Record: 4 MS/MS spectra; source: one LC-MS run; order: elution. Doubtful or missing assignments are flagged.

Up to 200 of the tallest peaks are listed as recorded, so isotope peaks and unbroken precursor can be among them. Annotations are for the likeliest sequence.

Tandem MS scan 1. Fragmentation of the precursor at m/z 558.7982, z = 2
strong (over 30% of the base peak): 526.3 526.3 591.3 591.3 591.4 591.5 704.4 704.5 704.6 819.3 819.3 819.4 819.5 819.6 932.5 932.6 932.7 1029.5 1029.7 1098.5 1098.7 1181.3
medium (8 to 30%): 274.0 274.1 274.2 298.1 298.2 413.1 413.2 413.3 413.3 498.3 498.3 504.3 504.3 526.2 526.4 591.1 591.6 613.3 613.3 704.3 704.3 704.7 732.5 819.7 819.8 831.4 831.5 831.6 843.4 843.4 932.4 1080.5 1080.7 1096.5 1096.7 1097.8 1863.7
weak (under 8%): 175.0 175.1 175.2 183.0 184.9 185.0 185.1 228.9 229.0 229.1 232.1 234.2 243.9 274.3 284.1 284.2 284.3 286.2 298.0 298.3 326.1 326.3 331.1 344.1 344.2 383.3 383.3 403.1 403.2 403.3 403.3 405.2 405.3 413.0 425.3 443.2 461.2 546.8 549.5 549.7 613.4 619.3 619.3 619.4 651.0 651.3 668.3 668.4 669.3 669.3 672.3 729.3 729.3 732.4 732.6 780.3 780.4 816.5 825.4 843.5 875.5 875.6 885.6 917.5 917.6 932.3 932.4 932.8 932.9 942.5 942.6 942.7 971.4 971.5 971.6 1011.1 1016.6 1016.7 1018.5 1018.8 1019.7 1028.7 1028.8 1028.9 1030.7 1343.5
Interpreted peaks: y1 +R = 175.2, y2 +V = 274.1, y3 +E = 403.2, y4 +T = 504.3, y5 +S = 591.3, y6 +I = 704.4, y7 +D = 819.4, y8 +I = 932.5, y9 +P = 1029.5, b2 +SP = 185.0, b3 +I = 298.1, b4 +D = 413.3, b5 +I = 526.3, b6 +S = 613.3, b8 +TE = 843.4, b9 +V = 942.6, b8-H2O = 825.4, a5 = 498.3
Potential peptides:
  SPIDISTEVR - 99%
Precursor error: -0.4 ppm | Order not shown by the fragments: none

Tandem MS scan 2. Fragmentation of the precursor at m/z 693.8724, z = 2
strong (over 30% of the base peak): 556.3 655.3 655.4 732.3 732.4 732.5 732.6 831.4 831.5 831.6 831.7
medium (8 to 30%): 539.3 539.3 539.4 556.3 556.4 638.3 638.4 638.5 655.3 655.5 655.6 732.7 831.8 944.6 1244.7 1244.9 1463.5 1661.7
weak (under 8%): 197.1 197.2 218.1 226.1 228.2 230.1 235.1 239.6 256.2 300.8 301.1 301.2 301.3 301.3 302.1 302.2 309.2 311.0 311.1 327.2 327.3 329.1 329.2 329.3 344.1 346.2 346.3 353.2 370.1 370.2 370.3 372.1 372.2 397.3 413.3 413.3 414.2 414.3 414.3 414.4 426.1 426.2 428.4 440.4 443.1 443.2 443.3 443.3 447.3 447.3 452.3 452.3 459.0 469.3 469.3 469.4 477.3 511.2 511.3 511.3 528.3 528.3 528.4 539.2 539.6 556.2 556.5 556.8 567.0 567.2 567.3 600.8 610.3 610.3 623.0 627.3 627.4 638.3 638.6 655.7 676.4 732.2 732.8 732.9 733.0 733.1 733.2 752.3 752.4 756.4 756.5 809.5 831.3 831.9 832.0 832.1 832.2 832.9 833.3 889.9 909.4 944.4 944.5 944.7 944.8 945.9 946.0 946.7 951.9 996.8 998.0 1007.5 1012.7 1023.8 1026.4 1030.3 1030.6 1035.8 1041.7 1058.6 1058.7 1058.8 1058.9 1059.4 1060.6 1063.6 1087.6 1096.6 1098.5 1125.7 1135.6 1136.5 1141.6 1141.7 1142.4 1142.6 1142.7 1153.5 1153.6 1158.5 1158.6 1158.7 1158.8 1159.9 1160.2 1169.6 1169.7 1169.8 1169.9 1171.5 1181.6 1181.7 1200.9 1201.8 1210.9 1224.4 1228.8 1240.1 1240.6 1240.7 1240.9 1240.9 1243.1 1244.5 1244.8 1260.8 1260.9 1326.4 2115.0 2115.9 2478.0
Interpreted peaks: y8 = 732.4, y9 +V = 831.5, y10 +I = 944.6, y11 +N = 1058.7, y12 +W = 1244.9, y12^2 = 623.0, b4 = 443.3, b5 +I = 556.3, b6 +V = 655.4, b5-NH3 = 539.3, b6-NH3 = 638.4, a5 = 528.3, a6 = 627.4
Potential peptides:
  AAWNIVPSTTGAAK - 99%
Precursor error: -0.0 ppm | Order not shown by the fragments: P7-K14

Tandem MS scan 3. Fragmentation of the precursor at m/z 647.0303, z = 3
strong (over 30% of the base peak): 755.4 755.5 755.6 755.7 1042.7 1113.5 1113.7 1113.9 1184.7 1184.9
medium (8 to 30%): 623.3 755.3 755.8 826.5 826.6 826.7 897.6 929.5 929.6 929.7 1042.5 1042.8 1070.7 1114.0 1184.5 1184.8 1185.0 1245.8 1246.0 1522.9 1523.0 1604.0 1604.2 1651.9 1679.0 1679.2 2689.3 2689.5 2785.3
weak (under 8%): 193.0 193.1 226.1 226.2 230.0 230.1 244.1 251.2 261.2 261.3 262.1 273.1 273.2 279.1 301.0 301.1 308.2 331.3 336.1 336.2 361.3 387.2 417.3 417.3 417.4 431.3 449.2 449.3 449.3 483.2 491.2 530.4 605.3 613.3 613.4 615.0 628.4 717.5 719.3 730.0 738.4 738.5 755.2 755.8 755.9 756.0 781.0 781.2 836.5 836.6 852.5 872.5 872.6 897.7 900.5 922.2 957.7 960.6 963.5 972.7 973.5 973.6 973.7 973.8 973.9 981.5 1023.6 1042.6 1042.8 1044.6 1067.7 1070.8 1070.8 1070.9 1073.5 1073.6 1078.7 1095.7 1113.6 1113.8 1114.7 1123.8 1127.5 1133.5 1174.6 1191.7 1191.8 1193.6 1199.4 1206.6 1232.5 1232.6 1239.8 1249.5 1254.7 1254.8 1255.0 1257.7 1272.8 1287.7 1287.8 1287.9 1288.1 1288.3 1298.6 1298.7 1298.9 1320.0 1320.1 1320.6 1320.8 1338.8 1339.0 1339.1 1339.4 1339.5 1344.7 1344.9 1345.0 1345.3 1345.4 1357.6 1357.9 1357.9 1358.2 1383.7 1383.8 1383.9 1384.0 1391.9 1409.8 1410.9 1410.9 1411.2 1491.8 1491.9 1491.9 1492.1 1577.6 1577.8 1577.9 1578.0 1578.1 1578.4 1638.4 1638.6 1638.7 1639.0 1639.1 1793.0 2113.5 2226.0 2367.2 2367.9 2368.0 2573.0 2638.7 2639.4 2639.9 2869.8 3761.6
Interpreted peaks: y4 = 417.3, y5 +I = 530.4, y7 +PQ = 755.5, y8 +A = 826.5, y9 +A = 897.6, y11 +GL = 1067.7, y16 = 1604.2, b3 +[+57.0215]-DYL = 449.3, b4 +R = 605.3, b7 +PAV = 872.6, b8 +G = 929.5, b9 +L = 1042.7, b10 +A = 1113.7, b11 +A = 1184.9, b13 +PQ = 1409.8, b14 +I = 1522.9, b16 +GV = 1679.0, b17 +N = 1793.0, y7-NH3 = 738.4, b10-H2O = 1095.7, b13-H2O = 1391.9, b13 M+1 = 1410.9
Potential peptides:
  [+57.0215]-DYLRPAVGLAAPQIGVNK - 70%

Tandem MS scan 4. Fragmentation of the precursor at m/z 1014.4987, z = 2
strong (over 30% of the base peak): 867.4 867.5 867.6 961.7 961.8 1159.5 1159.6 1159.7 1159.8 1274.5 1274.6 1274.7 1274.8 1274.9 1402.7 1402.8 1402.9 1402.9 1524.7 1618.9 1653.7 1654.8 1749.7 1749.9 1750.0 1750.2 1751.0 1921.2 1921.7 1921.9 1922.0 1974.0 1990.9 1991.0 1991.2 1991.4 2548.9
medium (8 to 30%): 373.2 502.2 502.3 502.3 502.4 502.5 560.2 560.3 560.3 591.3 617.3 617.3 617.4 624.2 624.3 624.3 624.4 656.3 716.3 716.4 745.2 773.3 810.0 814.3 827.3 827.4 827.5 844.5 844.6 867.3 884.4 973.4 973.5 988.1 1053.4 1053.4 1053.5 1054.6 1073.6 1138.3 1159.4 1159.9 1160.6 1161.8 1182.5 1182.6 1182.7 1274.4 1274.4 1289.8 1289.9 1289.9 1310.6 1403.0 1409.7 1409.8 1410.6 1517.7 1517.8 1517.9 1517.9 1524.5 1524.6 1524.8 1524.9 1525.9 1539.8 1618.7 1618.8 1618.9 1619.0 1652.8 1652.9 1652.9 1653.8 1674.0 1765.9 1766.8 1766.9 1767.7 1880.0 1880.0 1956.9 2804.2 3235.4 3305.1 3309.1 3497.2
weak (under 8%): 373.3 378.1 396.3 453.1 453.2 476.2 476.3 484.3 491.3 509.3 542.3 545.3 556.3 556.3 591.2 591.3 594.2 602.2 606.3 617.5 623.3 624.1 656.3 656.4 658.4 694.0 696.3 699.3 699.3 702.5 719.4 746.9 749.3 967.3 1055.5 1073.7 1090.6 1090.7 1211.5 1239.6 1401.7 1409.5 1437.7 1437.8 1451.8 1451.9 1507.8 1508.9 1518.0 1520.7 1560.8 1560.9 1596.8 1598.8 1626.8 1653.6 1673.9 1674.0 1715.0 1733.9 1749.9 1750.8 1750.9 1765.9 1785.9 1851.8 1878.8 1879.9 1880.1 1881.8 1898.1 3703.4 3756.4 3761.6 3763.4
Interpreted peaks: y3 +LIK = 373.2, y4 +E = 502.3, y5 +D = 617.3, y6 +V = 716.4, y7 +Q = 844.5, y8 +E = 973.5, y9 +W = 1159.7, y10 +D = 1274.7, y11 +K = 1402.9, y12 +D = 1517.8, y13 +T = 1618.9, y13^2 = 810.0, y14 +M = 1749.9, b4 = 509.3, b5 +D = 624.3, b7 +KD = 867.5, b8 +W = 1053.4, b9 +E = 1182.6, b10 +Q = 1310.6, b11 +V = 1409.7, b12 +D = 1524.7, b13 +E = 1653.7, b14 +L = 1766.8, b15 +I = 1880.0, y4-H2O = 484.3, y6-NH3 = 699.3, b4-H2O = 491.3, b5-H2O = 606.3, b12-NH3 = 1507.8, y7-NH3 or b13^2 = 827.4
Potential peptides:
  YIMTDKDWEQVDELIK as its M+2 isotope - 99%
Order not shown by the fragments: Y1-I2

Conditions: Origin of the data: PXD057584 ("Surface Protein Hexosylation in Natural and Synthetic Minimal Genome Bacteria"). Organisms in this study: Mycoplasmoides genitalium G37 and Mycoplasma mycoides subsp. capri str. GM12. Recorded for this sample: strain: JCVI-Syn3A; material: membrane-enriched cell fraction; genotype: synthetic minimal genome; medium: SP4 medium with 3 mg/mL maltose; time: stationary phase; extract: trypsin/Lys-C digest, C18 cleanup. Protein digestion was performed with trypsin. These spectra were measured on LTQ Orbitrap Velos Pro. Fragment m/z values are accurate only to about 0.5.